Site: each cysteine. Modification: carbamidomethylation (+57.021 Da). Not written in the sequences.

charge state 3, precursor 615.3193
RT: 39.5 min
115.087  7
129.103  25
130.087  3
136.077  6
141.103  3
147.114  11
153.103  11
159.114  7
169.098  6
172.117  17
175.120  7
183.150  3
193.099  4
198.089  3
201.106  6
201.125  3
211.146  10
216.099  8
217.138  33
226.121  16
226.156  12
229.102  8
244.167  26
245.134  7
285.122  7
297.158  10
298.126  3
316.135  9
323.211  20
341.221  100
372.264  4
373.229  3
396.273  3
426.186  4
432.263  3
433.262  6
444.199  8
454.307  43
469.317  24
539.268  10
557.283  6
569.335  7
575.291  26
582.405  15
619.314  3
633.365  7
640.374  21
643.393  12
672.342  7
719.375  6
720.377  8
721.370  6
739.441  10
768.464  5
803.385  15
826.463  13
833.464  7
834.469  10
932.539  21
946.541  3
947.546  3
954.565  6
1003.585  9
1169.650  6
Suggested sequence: KMLSDPMSQSVADLPPK
Match confidence: confident
Competing matches: none
Modified residues: none; Explained intensity: 47%; From protein: G protein-activated inward rectifier potassium channel 1 (KCNJ3, P48549); Location: 457-473; Organism: Homo sapiens; Precursor neutral mass: 1842.936 Da; Residues the ladder does not order: K1-L3, S4-D5, S8-S10
Peak identities: 129.103 -> y1-18, 130.087 -> y1-17, 147.114 -> y1, 226.156 -> y2-18, 244.167 -> y2, 298.126 -> internal PMS-18, 316.135 -> internal PMS, 323.211 -> y3-18, 341.221 -> y3, 373.229 -> b3, 454.307 -> y4, 557.283 -> b5-18, 569.335 -> y5, 575.291 -> b5, 640.374 -> y6, 672.342 -> b6, 739.441 -> y7, 803.385 -> b7

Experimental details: The specimen is from Homo sapiens. Fragmentation | HCD.